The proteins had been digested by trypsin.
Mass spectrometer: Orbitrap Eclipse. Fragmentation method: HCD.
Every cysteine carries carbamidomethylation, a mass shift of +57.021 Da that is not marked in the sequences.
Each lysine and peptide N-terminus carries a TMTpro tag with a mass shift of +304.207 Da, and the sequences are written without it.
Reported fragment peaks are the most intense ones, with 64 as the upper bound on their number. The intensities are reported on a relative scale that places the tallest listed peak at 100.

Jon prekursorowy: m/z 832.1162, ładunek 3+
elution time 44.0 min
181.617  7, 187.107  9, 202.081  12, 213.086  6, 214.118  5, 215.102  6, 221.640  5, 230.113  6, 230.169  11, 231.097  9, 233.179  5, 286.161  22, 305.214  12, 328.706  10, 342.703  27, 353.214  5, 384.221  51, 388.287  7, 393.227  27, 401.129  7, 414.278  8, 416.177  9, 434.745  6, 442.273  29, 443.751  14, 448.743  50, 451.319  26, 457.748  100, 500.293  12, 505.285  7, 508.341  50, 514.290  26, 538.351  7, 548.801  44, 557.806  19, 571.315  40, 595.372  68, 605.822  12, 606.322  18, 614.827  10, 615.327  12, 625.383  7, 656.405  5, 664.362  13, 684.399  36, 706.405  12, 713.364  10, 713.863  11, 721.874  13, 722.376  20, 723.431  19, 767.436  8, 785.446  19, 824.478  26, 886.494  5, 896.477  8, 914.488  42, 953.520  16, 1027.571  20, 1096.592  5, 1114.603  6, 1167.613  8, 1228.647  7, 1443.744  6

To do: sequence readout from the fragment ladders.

Neutral mass 2493.327 Da (precursor m/z 832.1162, 3+).

y series, C-terminal end first, starting from the mass of water plus a proton (19.018):
y1 451.319: +432.301 = K(+304.21)
y2 508.341: +57.022 = G
y3 595.372: +87.031 = S
y4 723.431: +128.059 = Q
y5 824.478: +101.047 = T
y6 953.520: +129.042 = E
y8 1167.613: +214.093 = perhaps D + V (order unknown)
The whole peptide (MH+) lies 1326.72 above the last y ion, matching residues left unassigned

b ladder from the N-terminus, baseline proton = 1.007:
b1 442.273: +441.266 = H with the terminal +304.21
b2 571.315: +129.042 = E
b3 684.399: +113.084 = L/I
b4 785.446: +101.047 = T
b5 914.488: +129.042 = E
b6 1027.571: +113.083 = L/I
b7 1114.603: +87.032 = S
b8 1228.647: +114.044 = N

b 1228.647 plus y 1167.613 differs from the neutral mass plus two protons by 99.08 = V

The steps fix HELTELSNV(214.093 Da)ETQSGK, where a mass stands for residues that they leave open. Read L as L or I.

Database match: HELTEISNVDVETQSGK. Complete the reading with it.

The gap of 214.093 is DV, calculated 214.095.
Total: 2493.321 Da calculated, 2493.327 Da from the precursor.

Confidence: 99%
Assigned peaks:
mz,ion
187.107,int VD-CO
202.081,int SN
213.086,int TE-H2O
214.118,int NV
215.102,int VD
221.640,b1^2
230.113,int TQ
231.097,int TE
286.161,b2^2
305.214,intact tag
342.703,b3^2
353.214,y4-H2O^2
384.221,b4-H2O^2
393.227,b4^2
414.278,a1
416.177,int SNVD
442.273,b1
448.743,b5-H2O^2
451.319,y1
457.748,b5^2
505.285,b6-H2O^2
508.341,y2
514.290,b6^2
548.801,b7-H2O^2
557.806,b7^2
571.315,b2
595.372,y3
605.822,b8-H2O^2
606.322,b8-H2O^2 isotope
614.827,b8^2
615.327,b8^2 isotope
656.405,a3
664.362,b9^2
684.399,b3
706.405,y4-NH3
713.364,b10-NH3^2
713.863,b10-NH3^2 isotope
721.874,b10^2
722.376,b10^2 isotope
723.431,y4
767.436,b4-H2O
785.446,b4
824.478,y5
886.494,a5
896.477,b5-H2O
914.488,b5
953.520,y6
1027.571,b6
1096.592,b7-H2O
1114.603,b7
1167.613,y8
1228.647,b8